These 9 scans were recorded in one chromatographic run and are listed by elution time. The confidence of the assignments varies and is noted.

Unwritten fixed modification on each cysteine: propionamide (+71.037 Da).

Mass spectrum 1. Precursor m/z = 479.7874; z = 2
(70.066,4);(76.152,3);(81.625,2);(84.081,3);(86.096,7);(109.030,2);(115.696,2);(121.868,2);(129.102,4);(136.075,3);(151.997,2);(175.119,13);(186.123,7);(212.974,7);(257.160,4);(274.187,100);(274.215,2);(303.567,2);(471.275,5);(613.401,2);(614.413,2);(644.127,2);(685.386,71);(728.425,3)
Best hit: unassigned

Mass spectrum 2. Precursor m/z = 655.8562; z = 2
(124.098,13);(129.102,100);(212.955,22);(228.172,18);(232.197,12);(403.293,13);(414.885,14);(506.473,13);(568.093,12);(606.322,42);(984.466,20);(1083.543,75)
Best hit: no reliable match

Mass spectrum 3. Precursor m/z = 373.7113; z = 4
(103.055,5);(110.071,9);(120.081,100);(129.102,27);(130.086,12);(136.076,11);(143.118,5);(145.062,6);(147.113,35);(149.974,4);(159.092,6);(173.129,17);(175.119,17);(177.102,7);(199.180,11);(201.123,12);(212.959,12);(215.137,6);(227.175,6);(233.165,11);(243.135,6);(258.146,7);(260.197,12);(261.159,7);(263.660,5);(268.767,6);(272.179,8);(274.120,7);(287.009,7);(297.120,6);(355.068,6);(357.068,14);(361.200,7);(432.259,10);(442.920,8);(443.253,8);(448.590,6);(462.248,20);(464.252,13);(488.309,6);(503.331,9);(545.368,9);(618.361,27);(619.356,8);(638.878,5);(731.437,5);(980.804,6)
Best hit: unassigned

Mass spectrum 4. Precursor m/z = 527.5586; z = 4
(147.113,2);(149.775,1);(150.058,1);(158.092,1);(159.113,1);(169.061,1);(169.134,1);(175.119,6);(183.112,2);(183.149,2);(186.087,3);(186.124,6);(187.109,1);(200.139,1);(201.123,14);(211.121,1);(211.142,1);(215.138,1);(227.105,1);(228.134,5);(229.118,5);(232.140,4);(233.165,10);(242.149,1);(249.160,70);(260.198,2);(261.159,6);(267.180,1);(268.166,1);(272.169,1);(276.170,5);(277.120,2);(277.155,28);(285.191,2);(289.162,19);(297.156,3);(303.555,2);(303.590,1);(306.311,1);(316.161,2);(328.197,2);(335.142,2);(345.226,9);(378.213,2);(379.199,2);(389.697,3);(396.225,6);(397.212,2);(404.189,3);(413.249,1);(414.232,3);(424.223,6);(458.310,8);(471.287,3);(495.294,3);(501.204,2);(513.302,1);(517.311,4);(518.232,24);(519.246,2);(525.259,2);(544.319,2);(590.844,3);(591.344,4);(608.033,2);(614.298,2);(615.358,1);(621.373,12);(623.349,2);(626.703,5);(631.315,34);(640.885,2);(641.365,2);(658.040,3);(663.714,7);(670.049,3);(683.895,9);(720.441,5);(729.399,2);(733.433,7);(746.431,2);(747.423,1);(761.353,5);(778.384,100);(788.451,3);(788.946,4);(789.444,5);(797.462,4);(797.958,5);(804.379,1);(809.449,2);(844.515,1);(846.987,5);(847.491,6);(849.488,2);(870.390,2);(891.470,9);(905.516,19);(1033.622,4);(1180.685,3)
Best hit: unknown

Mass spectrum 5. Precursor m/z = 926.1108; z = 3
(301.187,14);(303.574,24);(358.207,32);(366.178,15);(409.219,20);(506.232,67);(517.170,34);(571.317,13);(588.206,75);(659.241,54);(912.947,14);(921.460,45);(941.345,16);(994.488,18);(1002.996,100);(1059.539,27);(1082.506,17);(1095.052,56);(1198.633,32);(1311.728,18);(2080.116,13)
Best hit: no reliable match

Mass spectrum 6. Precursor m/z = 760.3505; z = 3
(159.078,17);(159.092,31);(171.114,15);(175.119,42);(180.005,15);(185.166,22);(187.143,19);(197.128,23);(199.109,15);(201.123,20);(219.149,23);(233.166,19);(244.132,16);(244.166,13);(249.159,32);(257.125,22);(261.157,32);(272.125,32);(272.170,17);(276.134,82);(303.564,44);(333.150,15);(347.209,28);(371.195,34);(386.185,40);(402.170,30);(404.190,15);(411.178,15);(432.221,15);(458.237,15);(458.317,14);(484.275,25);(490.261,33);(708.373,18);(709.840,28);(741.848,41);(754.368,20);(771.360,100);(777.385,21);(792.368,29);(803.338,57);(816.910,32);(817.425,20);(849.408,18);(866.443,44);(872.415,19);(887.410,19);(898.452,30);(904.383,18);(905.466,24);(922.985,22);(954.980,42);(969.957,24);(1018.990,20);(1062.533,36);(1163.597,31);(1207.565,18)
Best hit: unidentified

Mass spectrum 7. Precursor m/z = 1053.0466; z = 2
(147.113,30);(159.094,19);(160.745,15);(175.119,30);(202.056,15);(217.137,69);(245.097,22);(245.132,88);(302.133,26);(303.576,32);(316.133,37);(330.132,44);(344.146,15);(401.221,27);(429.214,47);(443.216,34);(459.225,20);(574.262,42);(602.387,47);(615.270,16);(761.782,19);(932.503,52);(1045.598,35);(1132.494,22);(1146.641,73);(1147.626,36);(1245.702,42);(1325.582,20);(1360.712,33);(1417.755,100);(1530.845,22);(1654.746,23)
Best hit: none found

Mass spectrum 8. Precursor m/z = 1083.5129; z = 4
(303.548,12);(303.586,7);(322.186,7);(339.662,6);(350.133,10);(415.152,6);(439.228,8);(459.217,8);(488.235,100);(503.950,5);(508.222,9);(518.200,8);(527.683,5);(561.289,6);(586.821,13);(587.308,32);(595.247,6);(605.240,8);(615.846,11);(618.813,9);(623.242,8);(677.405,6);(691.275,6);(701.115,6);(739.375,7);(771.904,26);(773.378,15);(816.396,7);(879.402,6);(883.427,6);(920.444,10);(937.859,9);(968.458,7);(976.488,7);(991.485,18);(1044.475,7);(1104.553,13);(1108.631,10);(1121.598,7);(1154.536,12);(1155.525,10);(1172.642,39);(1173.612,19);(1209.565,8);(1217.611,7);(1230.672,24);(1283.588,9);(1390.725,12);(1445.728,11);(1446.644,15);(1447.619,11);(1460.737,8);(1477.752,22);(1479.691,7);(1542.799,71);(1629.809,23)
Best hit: no reliable match

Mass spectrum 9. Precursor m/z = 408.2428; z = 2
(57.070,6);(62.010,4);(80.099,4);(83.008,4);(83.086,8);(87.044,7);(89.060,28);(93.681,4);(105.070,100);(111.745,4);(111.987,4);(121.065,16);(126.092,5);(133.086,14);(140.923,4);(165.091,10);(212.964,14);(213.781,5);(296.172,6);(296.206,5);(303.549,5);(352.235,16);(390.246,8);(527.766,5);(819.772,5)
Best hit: not identified

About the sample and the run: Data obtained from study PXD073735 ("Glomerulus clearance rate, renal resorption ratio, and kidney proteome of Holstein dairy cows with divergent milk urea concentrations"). Sample source (organism): Bos taurus. Sample details: strain: German Holstein; material: kidney cortex and medulla; medium: total mixed ration, 15% crude protein. Protein cleavage by trypsin. Measurements were performed with Q Exactive HF as the instrument.